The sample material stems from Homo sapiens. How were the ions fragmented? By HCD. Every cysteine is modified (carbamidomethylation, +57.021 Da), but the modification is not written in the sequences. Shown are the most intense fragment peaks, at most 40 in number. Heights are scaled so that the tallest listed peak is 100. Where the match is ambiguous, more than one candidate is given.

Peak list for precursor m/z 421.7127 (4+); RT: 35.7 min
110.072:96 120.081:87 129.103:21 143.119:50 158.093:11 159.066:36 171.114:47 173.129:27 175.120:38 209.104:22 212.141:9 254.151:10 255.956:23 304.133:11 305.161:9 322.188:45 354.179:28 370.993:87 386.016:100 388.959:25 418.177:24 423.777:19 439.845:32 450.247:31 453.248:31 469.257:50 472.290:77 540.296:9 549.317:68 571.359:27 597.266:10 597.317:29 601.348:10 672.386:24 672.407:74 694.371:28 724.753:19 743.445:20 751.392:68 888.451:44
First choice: M(+15.99)GVNVAAHHGPGAFFR, almost certain
Cleavages seen: 10 of 15
Neutral mass: 1682.822 Da
Order not shown by the fragments: M1-V3, V5-H8
Ions assigned:
175.120 → y1
322.188 → y2
469.257 → y3
540.296 → y4
597.317 → y5
694.371 → y6
751.392 → y7
888.451 → y8
304.133 → b3
418.177 → b4
158.093 → y1-17
305.161 → y2-17
354.179 → b4-64
453.248 → b5-64
110.072 → imm H
120.081 → imm F